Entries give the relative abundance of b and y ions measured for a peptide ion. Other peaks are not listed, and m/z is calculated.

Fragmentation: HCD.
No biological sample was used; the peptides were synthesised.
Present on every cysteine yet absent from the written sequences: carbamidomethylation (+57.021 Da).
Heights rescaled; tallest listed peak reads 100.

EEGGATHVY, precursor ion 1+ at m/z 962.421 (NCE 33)
-----
281.1496  6% = y2
373.1354  2% = b4
418.2085  52% = y3
444.1725  5% = b5
519.2562  14% = y4
545.2202  9% = b6
590.2933  2% = y5
682.2791  100% = b7
704.3362  16% = y7
781.3475  58% = b8
833.3788  4% = y8
-----

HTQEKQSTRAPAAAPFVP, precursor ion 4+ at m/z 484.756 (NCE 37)
-----
116.0706  100% = y1
215.1390  5% = y2
239.1139  17% = b2
367.1725  2% = b3
445.8970  5% = b12 3+
469.5760  11% = b13 3+
493.2551  4% = b14 3+
496.2150  6% = b4
584.2969  7% = b10 2+
600.3197  2% = y17 3+
624.3100  4% = b5
632.8233  3% = b11 2+
668.3419  17% = b12 2+
703.8604  52% = b13 2+
739.3790  89% = b14 2+
787.9053  4% = b15 2+
861.4395  5% = b16 2+
1096.5494  2% = b9
-----

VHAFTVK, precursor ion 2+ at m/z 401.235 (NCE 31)
-----
147.1128  40% = y1
237.1346  47% = b2
246.1812  11% = y2
308.1717  11% = b3
347.2289  8% = y3
351.7003  100% = y6 2+
455.2401  5% = b4
494.2973  11% = y4
556.2878  13% = b5
565.3344  49% = y5
655.3562  3% = b6
702.3933  10% = y6
-----

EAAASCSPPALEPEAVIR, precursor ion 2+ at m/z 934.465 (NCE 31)
-----
175.1190  18% = y1
201.0870  12% = b2
272.1241  21% = b3
288.2030  8% = y2
343.1612  12% = b4
430.1932  6% = b5
499.2875  8% = y9 2+
547.8138  7% = y10 2+
596.3402  100% = y11 2+
684.4039  71% = y6
813.4465  24% = y7
997.5677  8% = y9
1094.6205  50% = y10
1191.6732  100% = y11
1278.7052  39% = y12
1438.7358  23% = y13
1525.7679  14% = y14
-----

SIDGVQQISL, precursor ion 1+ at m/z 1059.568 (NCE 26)
-----
219.1339  3% = y2
373.1718  7% = b4
460.2766  14% = y4
472.2402  17% = b5
588.3351  26% = y5
600.2988  30% = b6
728.3574  88% = b7
744.4250  4% = y7
841.4414  100% = b8
859.4520  7% = y8
928.4734  29% = b9
-----

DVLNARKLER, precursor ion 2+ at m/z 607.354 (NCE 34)
-----
175.1190  82% = y1
215.1026  19% = b2
304.1616  4% = y2
328.1867  3% = b3
351.2245  3% = y5 2+
386.7430  2% = y6 2+
417.2456  5% = y3
442.2296  2% = b4
443.7645  3% = y7 2+
500.3065  7% = y8 2+
545.3406  8% = y4
549.8408  100% = y9 2+
669.3679  4% = b6
797.4628  3% = b7
910.5469  3% = b8
1039.5895  17% = b9
-----

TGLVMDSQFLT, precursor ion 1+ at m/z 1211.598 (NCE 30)
-----
159.0764  4% = b2
272.1605  100% = b3
371.2289  63% = b4
380.2180  3% = y3
502.2694  23% = b5
508.2766  3% = y4
617.2963  37% = b6
704.3284  18% = b7
832.3869  29% = b8
841.3760  3% = y7
979.4553  32% = b9
1092.5394  4% = b10
-----

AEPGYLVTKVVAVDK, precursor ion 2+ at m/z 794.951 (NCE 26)
-----
147.1128  2% = y1
201.0870  3% = b2
262.1397  4% = y2
298.1397  1% = b3
355.1612  1% = b4
361.2082  1% = y3
432.2453  2% = y4
518.2245  2% = b5
531.3137  1% = y5
536.3422  1% = y10 2+
614.8505  1% = b12 2+
617.8739  1% = y11 2+
630.3821  1% = y6
631.3086  2% = b6
646.3846  1% = y12 2+
664.3846  1% = b13 2+
694.9110  100% = y13 2+
730.3770  2% = b7
758.4771  1% = y7
759.4323  2% = y14 2+
831.4247  1% = b8
859.5247  4% = y8
958.5931  5% = y9
1058.5880  1% = b10
1071.6772  4% = y10
1157.6565  1% = b11
1228.6936  1% = b12
1234.7406  1% = y11
1291.7620  1% = y12
1327.7620  1% = b13
1388.8148  3% = y13
1442.7889  1% = b14
-----

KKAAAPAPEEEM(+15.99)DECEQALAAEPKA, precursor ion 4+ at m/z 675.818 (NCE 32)
-----
129.1022  19% = b2 2+
158.1050  1% = y3 2+
200.1394  1% = b4 2+
218.1499  9% = y2
235.6579  1% = b5 2+
257.1972  2% = b2
258.1448  1% = y5 2+
284.1843  6% = b6 2+
293.6634  3% = y6 2+
315.2027  100% = y3
319.7029  21% = b7 2+
328.2343  2% = b3
350.2054  6% = y7 2+
368.2292  3% = b8 2+
385.7240  1% = y8 2+
399.2714  4% = b4
423.8763  1% = b12 3+
432.7505  4% = b9 2+
444.2453  9% = y4
449.7533  1% = y9 2+
462.2186  1% = b13 3+
470.3085  16% = b5
497.2718  6% = b10 2+
505.2328  3% = b14 3+
515.2824  31% = y5
558.5764  1% = b15 3+
561.7931  4% = b11 2+
567.3613  2% = b6
586.3195  64% = y6
594.2899  1% = y11 2+
601.5906  2% = b16 3+
635.3108  5% = b12 2+
638.3984  23% = b7
644.2767  2% = b17 3+
667.9558  3% = b18 3+
692.8243  11% = b13 2+
699.4036  30% = y7
757.3456  19% = b14 2+
770.4407  19% = y8
828.3737  2% = b23 3+
837.3609  13% = b15 2+
864.4938  2% = b9
898.4993  4% = y9
901.8822  14% = b16 2+
965.9115  13% = b17 2+
1001.4301  19% = b18 2+
1027.5419  1% = y10
1057.9720  2% = b19 2+
1093.4906  1% = b20 2+
1187.5725  1% = y11
-----

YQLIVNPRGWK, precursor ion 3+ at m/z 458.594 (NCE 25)
-----
147.1128  2% = y1
292.1292  32% = b2
322.1874  1% = y5 2+
333.1921  1% = y2
379.2088  5% = y6 2+
390.2136  1% = y3
405.2133  4% = b3
428.7430  21% = y7 2+
485.2851  27% = y8 2+
518.2973  1% = b4
541.8271  100% = y9 2+
546.3147  1% = y4
605.8564  11% = y10 2+
617.3657  1% = b5
643.3674  8% = y5
757.4104  9% = y6
856.4788  13% = y7
969.5629  2% = y8
-----

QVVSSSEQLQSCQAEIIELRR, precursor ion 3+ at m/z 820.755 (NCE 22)
-----
228.1343  20% = b2
327.2027  9% = b3
414.2347  1% = b4
644.3455  4% = y10 2+
687.8616  14% = y11 2+
751.8908  25% = y12 2+
808.4329  20% = y13 2+
872.4622  19% = y14 2+
936.9835  20% = y15 2+
980.4995  35% = y16 2+
1024.0155  35% = y17 2+
1067.5315  71% = y18 2+
1117.0657  100% = y19 2+
1166.5999  2% = y20 2+
-----

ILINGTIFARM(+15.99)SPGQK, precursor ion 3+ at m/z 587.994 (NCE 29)
-----
147.1128  14% = y1
227.1754  36% = b2
275.1714  2% = y2
340.2595  2% = b3
429.2456  5% = y4
575.8055  3% = y10 2+
626.3293  3% = y11 2+
654.8401  21% = y12 2+
711.8616  53% = y13 2+
768.4036  100% = y14 2+
824.9456  24% = y15 2+
1037.5197  3% = y9
-----

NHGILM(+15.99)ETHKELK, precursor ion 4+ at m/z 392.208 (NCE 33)
-----
147.1128  34% = y1
252.1091  52% = b2
259.1708  3% = y4 2+
260.1969  28% = y2
309.1306  100% = b3
327.7003  7% = y5 2+
378.2242  9% = y6 2+
382.2059  2% = y9 3+
389.2395  14% = y3
406.1920  9% = b7 2+
422.2146  82% = b4
442.7455  5% = y7 2+
516.2631  21% = y8 2+
517.3344  16% = y4
535.2987  24% = b5
572.8052  4% = y9 2+
654.3933  11% = y5
755.4410  10% = y6
884.4836  6% = y7
-----